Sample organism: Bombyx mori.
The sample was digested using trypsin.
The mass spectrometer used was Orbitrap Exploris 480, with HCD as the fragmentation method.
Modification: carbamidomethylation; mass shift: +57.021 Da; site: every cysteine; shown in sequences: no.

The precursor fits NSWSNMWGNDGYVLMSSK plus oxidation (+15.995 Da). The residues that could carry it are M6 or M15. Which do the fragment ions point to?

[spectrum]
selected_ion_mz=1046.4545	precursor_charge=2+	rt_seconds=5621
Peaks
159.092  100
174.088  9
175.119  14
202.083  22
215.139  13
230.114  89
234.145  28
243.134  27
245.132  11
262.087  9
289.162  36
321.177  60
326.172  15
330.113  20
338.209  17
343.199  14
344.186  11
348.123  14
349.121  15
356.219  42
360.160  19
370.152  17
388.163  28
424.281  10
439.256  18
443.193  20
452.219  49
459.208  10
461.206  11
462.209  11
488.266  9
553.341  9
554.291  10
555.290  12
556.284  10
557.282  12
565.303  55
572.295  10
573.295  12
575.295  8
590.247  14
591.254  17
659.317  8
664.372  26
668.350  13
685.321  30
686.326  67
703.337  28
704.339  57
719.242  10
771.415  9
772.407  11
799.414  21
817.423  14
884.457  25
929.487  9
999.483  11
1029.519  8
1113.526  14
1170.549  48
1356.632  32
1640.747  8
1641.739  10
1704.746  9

Localized to M6: NSWSNM(+15.99)WGNDGYVLMSSK. Take y4 at 452.219, y5 at 565.303 and y11 at 1170.549: this evidence fits M6 and not M15.

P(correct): 99%
Assignments: imm(W) (159.092); a2 (174.088); b2 (202.083); y2 (234.145); y3 (321.177); internal SNM(+15.99) (349.121); b3-H2O (370.152); b3 (388.163); y4 (452.219); y5 (565.303); y6 (664.372); b6-NH3 (719.242); y8 (884.457); y9 (999.483); y10 (1113.526); y11 (1170.549); y12 (1356.632); y15-CH4SO (1640.747); y15-CH4SO isotope (1641.739); y15 (1704.746)